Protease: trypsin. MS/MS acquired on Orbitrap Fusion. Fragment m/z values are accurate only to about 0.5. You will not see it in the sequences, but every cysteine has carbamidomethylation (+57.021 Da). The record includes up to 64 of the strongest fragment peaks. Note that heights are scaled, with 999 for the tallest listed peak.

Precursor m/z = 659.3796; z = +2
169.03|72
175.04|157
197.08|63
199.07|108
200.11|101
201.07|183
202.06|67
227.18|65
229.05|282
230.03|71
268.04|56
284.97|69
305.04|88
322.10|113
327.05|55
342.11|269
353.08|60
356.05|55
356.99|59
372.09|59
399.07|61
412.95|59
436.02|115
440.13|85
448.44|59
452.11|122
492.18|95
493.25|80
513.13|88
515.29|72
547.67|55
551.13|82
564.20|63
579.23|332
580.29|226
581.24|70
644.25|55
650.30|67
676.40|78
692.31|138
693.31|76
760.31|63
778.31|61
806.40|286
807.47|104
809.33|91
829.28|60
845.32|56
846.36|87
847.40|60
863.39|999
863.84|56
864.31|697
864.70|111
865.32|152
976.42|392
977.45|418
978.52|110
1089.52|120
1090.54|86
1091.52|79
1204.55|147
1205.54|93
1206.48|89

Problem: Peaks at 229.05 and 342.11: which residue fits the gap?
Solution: Difference 113.06, in line with leucine or isoleucine (L/I) (residue mass 113.08).

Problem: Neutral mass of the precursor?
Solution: 1316.745 Da, which is the difference m/z − 1.00728 multiplied by 2.

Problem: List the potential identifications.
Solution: IDILGNLSGIFR [0.99]

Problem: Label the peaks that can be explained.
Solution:
m/z 175.04: y1
m/z 201.07: a2
m/z 229.05: b2
m/z 305.04: y2-NH3
m/z 322.10: y2
m/z 342.11: b3
m/z 492.18: y4
m/z 579.23: y5
m/z 650.30: precursor-H2O^2
m/z 692.31: y6
m/z 693.31: y6 iso1
m/z 806.40: y7
m/z 807.47: y7 iso1
m/z 809.33: b8-NH3
m/z 845.32: y8-H2O
m/z 846.36: y8-NH3
m/z 847.40: y8-NH3 iso1
m/z 863.39: y8
m/z 976.42: y9
m/z 1089.52: y10
m/z 1090.54: y10 iso1
m/z 1204.55: y11
m/z 1205.54: y11 iso1